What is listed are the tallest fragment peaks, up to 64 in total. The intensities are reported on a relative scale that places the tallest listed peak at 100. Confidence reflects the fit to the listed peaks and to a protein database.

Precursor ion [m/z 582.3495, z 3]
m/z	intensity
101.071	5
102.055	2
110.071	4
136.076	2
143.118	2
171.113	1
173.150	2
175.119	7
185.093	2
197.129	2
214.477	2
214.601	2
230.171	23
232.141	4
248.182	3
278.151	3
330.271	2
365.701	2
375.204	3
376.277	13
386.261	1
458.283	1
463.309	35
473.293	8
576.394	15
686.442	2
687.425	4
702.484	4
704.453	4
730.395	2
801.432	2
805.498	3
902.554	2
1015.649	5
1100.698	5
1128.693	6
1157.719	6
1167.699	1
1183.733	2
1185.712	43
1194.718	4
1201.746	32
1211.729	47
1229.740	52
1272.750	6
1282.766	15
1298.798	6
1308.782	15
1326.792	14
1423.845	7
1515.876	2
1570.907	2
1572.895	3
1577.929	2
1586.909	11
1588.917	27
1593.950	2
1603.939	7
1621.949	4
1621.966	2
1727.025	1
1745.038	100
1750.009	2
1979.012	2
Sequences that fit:
1) K[TMT6plex]DQEALEAVK[TMT6plex]R | 60%
2) another sequence or form | 40%
Measured neutral mass: 1744.027 Da
Fragment assignments: immonium Q at 101.07; immonium E at 102.06; y1 at 175.12; whole tag at 230.17; a1 at 330.27; b4^2 at 365.70; b2 at 473.29; y4 at 702.48; b4 at 730.40; b5 at 801.43; y7 at 1015.65; y9 at 1272.75; p at 1745.04

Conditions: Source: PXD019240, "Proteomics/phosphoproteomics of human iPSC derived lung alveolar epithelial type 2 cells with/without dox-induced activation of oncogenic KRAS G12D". Material from Homo sapiens was analysed. Conditions of this sample: strain: iPSC line with NKX2-1 GFP and SFTPC tdTomato reporters; material: iPSC-derived alveolar epithelial type 2 cells; genotype: doxycycline-inducible KRAS G12D in AAVS1; extract: whole proteome; tmt mix: doxycycline vs vehicle. Proteins were subjected to digestion with trypsin. Acquisition was done on Q Exactive HF-X. Processing: isotope clusters collapsed and converted to charge 1; other peaks left as measured.